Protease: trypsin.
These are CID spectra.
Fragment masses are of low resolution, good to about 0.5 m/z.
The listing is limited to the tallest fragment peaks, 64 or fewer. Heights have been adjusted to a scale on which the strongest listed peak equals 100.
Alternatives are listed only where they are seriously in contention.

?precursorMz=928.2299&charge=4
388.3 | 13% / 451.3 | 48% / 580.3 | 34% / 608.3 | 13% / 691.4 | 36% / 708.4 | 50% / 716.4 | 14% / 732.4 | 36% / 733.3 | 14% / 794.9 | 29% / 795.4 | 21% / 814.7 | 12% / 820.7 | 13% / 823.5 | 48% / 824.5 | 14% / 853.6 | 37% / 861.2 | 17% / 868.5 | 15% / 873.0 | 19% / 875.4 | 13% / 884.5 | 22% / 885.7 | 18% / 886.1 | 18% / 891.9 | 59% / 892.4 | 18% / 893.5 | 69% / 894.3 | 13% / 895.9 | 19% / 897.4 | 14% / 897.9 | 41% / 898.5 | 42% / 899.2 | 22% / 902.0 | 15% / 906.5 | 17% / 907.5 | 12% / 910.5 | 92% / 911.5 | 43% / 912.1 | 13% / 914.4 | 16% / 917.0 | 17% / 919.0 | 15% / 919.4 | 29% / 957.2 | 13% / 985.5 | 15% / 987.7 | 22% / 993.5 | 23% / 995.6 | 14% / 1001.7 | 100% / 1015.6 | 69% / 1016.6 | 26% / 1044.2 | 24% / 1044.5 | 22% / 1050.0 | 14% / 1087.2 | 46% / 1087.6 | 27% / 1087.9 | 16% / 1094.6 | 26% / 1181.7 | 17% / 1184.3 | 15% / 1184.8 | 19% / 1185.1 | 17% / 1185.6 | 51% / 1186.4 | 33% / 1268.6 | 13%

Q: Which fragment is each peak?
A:
* 451.3 = y1
* 580.3 = y2
* 708.4 = y3
* 823.5 = y4
* 1094.6 = y7
* 1181.7 = y8
* 1268.6 = y9
* 732.4 = b4
* 1015.6 = b7
* 917.0 = b12(2+)
* 985.5 = b13(2+)
* 1050.0 = b14(2+)
* 891.9 = b21(3+)
* 1001.7 = b24(3+)
* 1087.2 = b26(3+)
* 691.4 = y3-NH3
* 906.5 = y5-H2O
* 733.3 = b4 isotope
* 824.5 = y4 isotope
* 1016.6 = b7 isotope

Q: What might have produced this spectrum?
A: (ac)-AADK(tmtpro)PADQGAEK(tmtpro)HEGTGQSSGITDQEK(tmtpro), 0.99

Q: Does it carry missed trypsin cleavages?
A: Number missed: 1, directly after K12.